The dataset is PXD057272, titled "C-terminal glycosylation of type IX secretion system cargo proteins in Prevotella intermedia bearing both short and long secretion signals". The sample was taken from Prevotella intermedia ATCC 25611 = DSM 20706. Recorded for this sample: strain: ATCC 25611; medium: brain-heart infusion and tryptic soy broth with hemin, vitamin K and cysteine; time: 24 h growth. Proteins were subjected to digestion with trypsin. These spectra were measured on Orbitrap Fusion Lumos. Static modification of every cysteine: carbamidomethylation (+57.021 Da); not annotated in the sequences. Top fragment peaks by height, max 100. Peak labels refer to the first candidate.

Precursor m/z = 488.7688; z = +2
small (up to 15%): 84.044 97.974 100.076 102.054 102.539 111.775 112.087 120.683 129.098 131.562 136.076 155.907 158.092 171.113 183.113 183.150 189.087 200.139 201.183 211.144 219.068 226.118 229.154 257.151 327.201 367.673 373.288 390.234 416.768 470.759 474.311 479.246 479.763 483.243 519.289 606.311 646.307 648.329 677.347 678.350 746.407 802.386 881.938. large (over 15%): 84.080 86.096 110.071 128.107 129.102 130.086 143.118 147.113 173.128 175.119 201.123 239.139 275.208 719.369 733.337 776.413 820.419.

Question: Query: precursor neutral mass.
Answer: 975.523 Da, from (m/z − 1.00728) × 2.

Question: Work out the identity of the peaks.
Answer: [(84.08, "imm(K-NH3)"), (86.10, "imm(L/I)"), (129.10, "y1-H2O"), (130.09, "y1-NH3"), (147.11, "y1"), (173.13, "a2"), (183.11, "b2-H2O"), (201.12, "b2"), (275.21, "y2"), (390.23, "y3"), (479.76, "prec-H2O^2"), (606.31, "y5"), (677.35, "y6"), (776.41, "y7")]

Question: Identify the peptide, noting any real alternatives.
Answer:
1. SIVATDDKK (0.99)

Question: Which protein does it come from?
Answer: Dihydrolipoyl dehydrogenase (lpdA, A0A2D3N8D9), residues 236 to 244; number of other genes with the same peptide: 2.

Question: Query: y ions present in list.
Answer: y1, y2, y3, y5, y6 and y7.

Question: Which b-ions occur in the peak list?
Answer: b2.